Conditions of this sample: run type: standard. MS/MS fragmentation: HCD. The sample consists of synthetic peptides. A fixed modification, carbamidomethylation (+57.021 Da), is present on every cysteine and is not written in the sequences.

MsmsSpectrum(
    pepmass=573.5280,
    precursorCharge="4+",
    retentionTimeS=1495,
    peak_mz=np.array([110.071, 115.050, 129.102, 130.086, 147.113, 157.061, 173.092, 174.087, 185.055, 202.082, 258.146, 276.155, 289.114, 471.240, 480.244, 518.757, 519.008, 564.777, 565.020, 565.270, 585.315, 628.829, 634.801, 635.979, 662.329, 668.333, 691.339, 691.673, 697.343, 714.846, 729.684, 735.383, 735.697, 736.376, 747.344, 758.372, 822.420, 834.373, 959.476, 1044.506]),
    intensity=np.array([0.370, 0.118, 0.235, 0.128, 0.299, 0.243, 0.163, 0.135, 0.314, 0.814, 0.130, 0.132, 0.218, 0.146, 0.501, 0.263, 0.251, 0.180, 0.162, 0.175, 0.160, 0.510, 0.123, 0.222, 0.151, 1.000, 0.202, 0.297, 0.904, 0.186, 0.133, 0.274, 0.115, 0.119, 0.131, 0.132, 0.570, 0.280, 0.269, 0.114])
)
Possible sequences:
- SNSPSRFSGDSPIHSSASTLEK (99%)
Modifications: none | Theoretical neutral mass: 2290.0826 Da | Matched intensity: 70% | Bond coverage: 12 of 21 | Order taken from the database: S1-N2, S5-F7, G9-D10, P12-I13, S16-L20
Fragment ions: 147.113 -> y1 | 276.155 -> y2 | 735.383 -> y7 | 822.420 -> y8 | 959.476 -> y9 | 480.244 -> y9++ | 585.315 -> y11++ | 628.829 -> y12++ | 714.846 -> y14++ | 758.372 -> y15++ | 635.979 -> y18+++ | 668.333 -> y19+++ | 697.343 -> y20+++ | 202.082 -> b2 | 289.114 -> b3 | 129.102 -> y1-H2O | 130.086 -> y1-NH3 | 258.146 -> y2-H2O | 471.240 -> y9-H2O++ | 185.055 -> b2-NH3 | 174.087 -> a2 | 110.071 -> Imm-H